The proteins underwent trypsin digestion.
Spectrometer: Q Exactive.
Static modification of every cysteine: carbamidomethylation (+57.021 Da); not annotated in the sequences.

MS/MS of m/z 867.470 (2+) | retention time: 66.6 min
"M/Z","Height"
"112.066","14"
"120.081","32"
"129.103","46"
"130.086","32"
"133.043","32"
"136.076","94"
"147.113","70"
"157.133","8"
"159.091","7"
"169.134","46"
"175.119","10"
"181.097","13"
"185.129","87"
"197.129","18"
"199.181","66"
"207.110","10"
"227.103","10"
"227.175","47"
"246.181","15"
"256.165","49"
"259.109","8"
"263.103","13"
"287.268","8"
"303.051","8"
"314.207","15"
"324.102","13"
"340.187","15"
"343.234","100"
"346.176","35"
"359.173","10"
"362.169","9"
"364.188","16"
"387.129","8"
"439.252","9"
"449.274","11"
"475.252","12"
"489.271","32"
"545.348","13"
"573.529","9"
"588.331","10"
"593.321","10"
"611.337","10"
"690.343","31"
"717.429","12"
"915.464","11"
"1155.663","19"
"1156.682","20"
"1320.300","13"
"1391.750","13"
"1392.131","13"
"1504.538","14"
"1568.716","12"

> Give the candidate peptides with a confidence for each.
  IAAYCPELVTAWIVK 99%

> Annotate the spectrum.
y1-H2O (129.103), y1-NH3 (130.086), imm(C(cam)) (133.043), imm(Y) (136.076), y1 (147.113), a2 (157.133), imm(W) (159.091), b2 (185.129), y2 (246.181), b3 (256.165), int(LVT) (314.207), int(PEL) (340.187), int(TAW) (359.173), int(PELV) (439.252), y4 (545.348), int(PELVTA) (611.337), y6 (717.429), y10 (1155.663)